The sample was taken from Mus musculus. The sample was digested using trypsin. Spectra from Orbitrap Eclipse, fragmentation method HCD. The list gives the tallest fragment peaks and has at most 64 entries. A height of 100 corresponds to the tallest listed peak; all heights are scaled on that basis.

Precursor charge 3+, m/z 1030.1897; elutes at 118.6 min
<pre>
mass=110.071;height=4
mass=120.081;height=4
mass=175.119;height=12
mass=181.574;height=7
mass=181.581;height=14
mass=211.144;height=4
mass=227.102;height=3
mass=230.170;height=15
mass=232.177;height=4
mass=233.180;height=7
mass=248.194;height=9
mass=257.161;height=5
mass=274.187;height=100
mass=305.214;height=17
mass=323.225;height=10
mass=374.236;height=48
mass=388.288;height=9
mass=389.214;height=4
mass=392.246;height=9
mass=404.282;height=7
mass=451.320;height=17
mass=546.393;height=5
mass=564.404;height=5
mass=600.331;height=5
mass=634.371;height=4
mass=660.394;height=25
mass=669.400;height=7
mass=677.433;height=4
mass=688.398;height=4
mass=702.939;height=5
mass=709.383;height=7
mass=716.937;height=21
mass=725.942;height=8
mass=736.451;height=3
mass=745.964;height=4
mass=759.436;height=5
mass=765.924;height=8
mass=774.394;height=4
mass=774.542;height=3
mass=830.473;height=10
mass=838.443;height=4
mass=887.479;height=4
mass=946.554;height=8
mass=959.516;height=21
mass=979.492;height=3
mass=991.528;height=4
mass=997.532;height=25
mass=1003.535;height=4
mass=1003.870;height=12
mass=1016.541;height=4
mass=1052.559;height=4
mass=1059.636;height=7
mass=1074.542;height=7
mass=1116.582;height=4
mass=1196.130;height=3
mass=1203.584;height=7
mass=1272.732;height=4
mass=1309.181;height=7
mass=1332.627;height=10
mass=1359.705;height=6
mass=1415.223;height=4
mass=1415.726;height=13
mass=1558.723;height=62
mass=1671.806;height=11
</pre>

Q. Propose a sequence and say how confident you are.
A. [TMTpro]-S[Phospho]PESSIK[TMTpro]IPEEEDEAASVLDVR [98%]

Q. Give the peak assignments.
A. 274.187: y2; 1558.723: y14; 660.394: b7-H3PO4(2+); 997.532: precursor-H3PO4(3+); 716.937: b8-H3PO4(2+); 959.516: y9; 305.214: cleaved tag; 175.119: y1; 1671.806: y15; 830.473: y8; 1332.627: y12; 765.924: b8(2+); 946.554: internal PESSIK[TMTpro]; 1074.542: y10; 709.383: b7(2+); 1309.181: y21(2+); 1203.584: y11; 600.331: b3-H3PO4; 759.436: y7; 546.393: internal IK[TMTpro]; 257.161: y2-NH3; 1052.559: y16(2+); 688.398: y6; 211.144: internal IP; 887.479: b6-H3PO4; 1016.541: b13-H3PO4(2+); 1116.582: b15-H3PO4(2+); 774.394: b5-H3PO4; 389.214: y3; 1196.130: y19(2+); 227.102: internal PE

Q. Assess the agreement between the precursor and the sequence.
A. m/z calculated: 1030.1909. Resulting error: -1.2 ppm.

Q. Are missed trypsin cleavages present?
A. n = 1; after K7.

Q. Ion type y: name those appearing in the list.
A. y1, y2, y3, y6, y7, y8, y9, y10, y11, y12, y14, y15, y16, y19 and y21.

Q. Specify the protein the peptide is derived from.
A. REST corepressor 1 (Rcor1, Q8CFE3), residues 454 to 475.